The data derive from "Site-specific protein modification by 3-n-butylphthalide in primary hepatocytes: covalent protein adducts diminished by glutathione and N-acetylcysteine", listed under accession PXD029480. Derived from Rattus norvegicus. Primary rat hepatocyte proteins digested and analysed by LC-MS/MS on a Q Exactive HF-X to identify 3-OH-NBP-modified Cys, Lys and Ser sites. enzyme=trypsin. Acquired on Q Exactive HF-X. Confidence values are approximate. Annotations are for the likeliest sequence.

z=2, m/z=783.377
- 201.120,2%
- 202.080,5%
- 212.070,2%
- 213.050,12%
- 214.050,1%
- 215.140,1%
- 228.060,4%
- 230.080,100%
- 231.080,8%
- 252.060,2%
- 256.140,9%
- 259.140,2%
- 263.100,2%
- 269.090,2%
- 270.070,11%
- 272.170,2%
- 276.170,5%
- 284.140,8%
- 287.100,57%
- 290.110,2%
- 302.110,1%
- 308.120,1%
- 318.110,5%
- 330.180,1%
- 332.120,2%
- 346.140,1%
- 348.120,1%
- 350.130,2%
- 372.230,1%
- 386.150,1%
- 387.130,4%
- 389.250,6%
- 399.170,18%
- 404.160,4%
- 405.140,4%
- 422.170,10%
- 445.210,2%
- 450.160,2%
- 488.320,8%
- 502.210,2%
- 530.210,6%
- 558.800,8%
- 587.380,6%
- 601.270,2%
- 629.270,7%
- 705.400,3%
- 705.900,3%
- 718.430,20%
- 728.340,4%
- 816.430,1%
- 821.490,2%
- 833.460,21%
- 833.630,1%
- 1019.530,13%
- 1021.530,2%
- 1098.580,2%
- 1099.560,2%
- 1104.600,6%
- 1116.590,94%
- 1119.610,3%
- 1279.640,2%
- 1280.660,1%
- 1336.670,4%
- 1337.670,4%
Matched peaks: 276.170 (y2), 389.250 (y3), 488.320 (y4), 587.380 (y5), 718.430 (y6), 833.460 (y7), 1019.530 (y8), 1116.590 (y9), 558.800 (y9^2+), 1279.640 (y10), 1336.670 (y11), 230.080 (b2), 287.100 (b3), 450.160 (b4), 259.140 (y2-NH3), 372.230 (y3-NH3), 816.430 (y7-NH3), 1098.580 (y9-H2O), 1099.560 (y9-NH3), 212.070 (b2-H2O), 213.050 (b2-NH3), 269.090 (b3-H2O), 270.070 (b3-NH3), 202.080 (a2), 422.170 (a4), 215.140 (internal IT), 284.140 (internal PW), 399.170 (internal PWD), 445.210 (internal DMVV), 530.210 (internal PWDM), 728.340 (internal PWDMVV), 1337.670 (y11 iso1)
Match: NDGYPWDMVVITR
Certainty: confident, 99%
Other candidates: none found
PTMs: none
Formula: C70H104N18O21S
Theoretical neutral mass: 1564.7344 Da
Share of listed intensity explained: 82%
Backbone bonds with an ion: 10 of 12
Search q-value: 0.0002
Taxon: Rattus norvegicus
Observed mass: 1564.739 Da